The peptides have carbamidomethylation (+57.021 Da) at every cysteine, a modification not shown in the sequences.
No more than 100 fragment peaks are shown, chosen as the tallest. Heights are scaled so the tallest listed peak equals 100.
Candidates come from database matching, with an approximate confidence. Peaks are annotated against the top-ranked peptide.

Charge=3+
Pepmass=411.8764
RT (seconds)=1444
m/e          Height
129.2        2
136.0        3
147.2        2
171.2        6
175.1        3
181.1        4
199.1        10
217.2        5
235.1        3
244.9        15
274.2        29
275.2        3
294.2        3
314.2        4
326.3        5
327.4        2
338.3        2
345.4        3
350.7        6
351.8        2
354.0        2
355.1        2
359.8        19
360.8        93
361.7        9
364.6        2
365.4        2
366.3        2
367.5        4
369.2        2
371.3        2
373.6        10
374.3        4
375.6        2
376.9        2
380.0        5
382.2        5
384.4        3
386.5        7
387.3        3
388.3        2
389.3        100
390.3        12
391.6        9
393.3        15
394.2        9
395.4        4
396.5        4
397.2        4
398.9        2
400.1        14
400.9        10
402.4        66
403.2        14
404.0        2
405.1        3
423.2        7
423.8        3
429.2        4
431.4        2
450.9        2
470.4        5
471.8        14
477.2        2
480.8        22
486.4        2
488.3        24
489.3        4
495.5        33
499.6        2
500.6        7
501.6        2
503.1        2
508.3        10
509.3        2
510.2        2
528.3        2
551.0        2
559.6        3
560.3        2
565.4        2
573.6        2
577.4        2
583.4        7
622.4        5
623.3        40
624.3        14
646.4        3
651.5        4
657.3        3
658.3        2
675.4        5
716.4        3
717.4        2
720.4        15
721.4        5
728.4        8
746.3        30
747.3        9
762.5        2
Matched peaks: y1 +R = 175.1 | y2 +V = 274.2 | y3 +D = 389.3 | y4 +V = 488.3 | y6 +E(-h2o)Y = 762.5 | y8²⁺ +KV = 495.5 | b5 = 583.4 | b6 +Y = 746.3 | b8²⁺ +VD = 480.8 | b8-H2O²⁺ = 471.8 | y4²⁺ or b2 = 244.9 | b6²⁺ or y9³⁺ = 373.6 | Y immonium = 136.0 | y3 M+1 = 390.3 | y4 M+1 = 489.3 | b6 M+1 = 747.3
Call: DEKVE(-h2o)YVDVR - 80%; or DE(-h2o)KVEYVDVR - 5%; or another sequence or form - 15%
These differ only in where the modification sits.
Source protein: Glutamine synthetase (glnA1, P9WN39)
Protein positions: 15-24
Taxon: Mycobacterium tuberculosis
Observed mass: 1232.607 Da

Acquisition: The specimen is from Mycobacterium tuberculosis variant bovis BCG. Experimental condition: strain: BCG; material: membrane vesicles; extract: SDS-PAGE in-gel tryptic digest. Protease for the digest: trypsin. Measurements were performed with LTQ Orbitrap Velos Pro as the instrument. Fragment m/z values are accurate only to about 0.5.